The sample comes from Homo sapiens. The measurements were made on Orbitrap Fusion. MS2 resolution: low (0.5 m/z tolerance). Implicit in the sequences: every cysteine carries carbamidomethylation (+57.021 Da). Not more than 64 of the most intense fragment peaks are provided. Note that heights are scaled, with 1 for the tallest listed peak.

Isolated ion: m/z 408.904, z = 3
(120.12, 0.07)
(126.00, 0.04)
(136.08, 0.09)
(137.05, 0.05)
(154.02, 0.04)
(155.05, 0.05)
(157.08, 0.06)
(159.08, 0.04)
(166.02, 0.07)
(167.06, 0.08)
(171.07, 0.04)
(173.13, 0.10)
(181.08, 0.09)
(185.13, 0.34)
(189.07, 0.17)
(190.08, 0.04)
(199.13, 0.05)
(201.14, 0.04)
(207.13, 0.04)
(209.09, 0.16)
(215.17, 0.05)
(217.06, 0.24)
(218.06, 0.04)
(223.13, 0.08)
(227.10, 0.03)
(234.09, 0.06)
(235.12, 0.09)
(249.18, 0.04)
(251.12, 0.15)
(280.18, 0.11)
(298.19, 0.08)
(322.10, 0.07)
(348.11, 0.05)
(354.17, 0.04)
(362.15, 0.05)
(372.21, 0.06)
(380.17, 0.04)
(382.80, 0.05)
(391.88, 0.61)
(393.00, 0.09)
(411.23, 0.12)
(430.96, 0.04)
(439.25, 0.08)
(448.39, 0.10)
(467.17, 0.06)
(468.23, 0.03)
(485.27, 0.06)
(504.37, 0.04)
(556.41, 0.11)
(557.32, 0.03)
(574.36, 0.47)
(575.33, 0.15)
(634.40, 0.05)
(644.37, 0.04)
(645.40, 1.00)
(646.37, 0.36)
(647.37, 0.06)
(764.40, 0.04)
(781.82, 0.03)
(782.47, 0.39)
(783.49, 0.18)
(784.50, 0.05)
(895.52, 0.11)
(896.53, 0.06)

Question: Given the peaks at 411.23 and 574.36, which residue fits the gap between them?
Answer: A gap of 163.13 fits tyrosine (Y), residue mass 163.06.

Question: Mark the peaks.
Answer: y5 = 645.40, y6^2+ = 391.88, y4 = 574.36, y6 = 782.47, y5 iso1 = 646.37, y1 = 185.13, y6 iso1 = 783.49, y4 iso1 = 575.33, y3 = 411.23, y2-H2O = 280.18, y9^2+ or y4-H2O = 556.41, y7 = 895.52, y7^2+ = 448.39, a2 = 173.13, imm Y = 136.08, y2 = 298.19, y7 iso1 = 896.53, b2 = 201.14

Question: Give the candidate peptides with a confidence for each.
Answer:
#1 LSELHAYILR[Label:13C(6)15N(4)] (prob. 99%)

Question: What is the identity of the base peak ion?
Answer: m/z 645.40 represents y5, namely the last 5 residues (AYILR), charge 1+.

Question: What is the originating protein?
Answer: Hemoglobin subunit zeta (HBZ, P02008), residues 84 to 93.